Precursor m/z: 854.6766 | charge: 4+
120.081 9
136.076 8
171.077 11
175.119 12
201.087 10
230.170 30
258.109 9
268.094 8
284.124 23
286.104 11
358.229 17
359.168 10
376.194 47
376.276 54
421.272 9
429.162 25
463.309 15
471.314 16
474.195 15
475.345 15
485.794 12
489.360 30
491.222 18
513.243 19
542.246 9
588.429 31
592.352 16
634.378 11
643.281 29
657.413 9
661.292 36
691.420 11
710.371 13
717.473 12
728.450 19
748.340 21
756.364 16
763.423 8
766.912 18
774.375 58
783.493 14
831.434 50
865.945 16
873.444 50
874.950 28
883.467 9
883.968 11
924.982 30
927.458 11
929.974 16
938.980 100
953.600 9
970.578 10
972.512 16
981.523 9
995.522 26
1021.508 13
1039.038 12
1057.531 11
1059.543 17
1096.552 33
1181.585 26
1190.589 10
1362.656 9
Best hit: [TMT6plex]-QLYEEEIRELQ[Deamidated]SQISDTSVVLSM[Oxidation]DNSR
Probability correct: 0.98
Other contenders: -
Modified residues: a TMT 6/10/11-plex tag on the N-terminus, deamidation on Q11 and oxidation on M23
Molecular formula: C140[13C]4H236N37[15N]O55S
Monoisotopic mass: 3414.6663 Da
Share of listed intensity explained: 58%
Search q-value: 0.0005
From protein: Keratin, type II cytoskeletal 8 (KRT8, P05787)
Protein positions: 226-252
Organism: Homo sapiens
Observed mass: 3414.677 Da
Order not shown by the fragments: I7-E9, T17-S18, V19-M23, N25-S26
Interpreted peaks: 175.119 y1, 376.194 y3, 491.222 y4, 358.229 b1, 471.314 b2, 634.378 b3, 763.423 b4, 1021.508 b6, 710.371 b9++, 766.912 b10++, 831.434 b11++, 874.950 b12++, 938.980 b13++, 995.522 b14++, 1039.038 b15++, 1096.552 b16++, 1190.589 b18++, 359.168 y3-NH3, 474.195 y4-NH3, 661.292 y6-CH4SO, 774.375 y7-CH4SO, 873.444 y8-CH4SO, 972.512 y9-CH4SO, 1059.543 y10-CH4SO, 1362.656 y13-CH4SO, 865.945 b12-H2O++, 929.974 b13-H2O++, 1181.585 b18-H2O++, 136.076 Y immonium, 230.170 whole tag

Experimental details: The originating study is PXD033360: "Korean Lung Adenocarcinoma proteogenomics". Sampled organism(s): Homo sapiens. The sample: material: lung tissue; clinical group: never-smoker lung adenocarcinoma without EGFR or ALK alteration; extract: tryptic peptides, high-pH reversed-phase fraction, global proteome; fraction: 24. Digested with trypsin. Which instrument and fragmentation? Q Exactive and HCD.